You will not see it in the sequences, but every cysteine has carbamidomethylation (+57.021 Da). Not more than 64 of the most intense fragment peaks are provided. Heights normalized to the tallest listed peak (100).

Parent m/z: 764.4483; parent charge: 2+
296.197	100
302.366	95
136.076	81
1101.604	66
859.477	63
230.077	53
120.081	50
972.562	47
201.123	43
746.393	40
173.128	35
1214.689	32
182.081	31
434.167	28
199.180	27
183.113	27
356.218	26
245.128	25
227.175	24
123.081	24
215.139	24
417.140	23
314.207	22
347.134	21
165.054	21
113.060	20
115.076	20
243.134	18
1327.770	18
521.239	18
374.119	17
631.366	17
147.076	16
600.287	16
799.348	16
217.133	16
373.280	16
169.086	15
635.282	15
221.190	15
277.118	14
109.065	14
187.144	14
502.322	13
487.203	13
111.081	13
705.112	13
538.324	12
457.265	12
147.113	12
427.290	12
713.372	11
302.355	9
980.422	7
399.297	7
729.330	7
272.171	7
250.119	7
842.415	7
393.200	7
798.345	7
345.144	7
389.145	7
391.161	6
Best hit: VTLLELIDEEILK (prob. 65%); VTILELIDEEILK (prob. 30%)
These differ only by I and L, which have the same mass.
Observed mass: 1526.882 Da
Assignments (first sequence):
147.11  y1
173.13  a2
183.11  b2-H2O
201.12  b2
296.20  b3-H2O
314.21  b3
356.22  int LLE
373.28  y3
374.12  int DEE
399.30  a4
427.29  b4
457.27  int TLLE
487.20  int IDEE
502.32  y4
538.32  b5-H2O
631.37  y5
746.39  y6
859.48  y7
972.56  y8
1101.60  y9
1214.69  y10
1327.77  y11

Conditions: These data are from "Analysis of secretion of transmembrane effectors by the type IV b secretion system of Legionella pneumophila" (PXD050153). The biological material was derived from Legionella pneumophila. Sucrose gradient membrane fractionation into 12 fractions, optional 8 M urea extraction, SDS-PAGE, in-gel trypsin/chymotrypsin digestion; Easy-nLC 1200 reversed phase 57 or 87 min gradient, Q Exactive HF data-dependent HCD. Protein cleavage by trypsin. Ion dissociation was performed by HCD.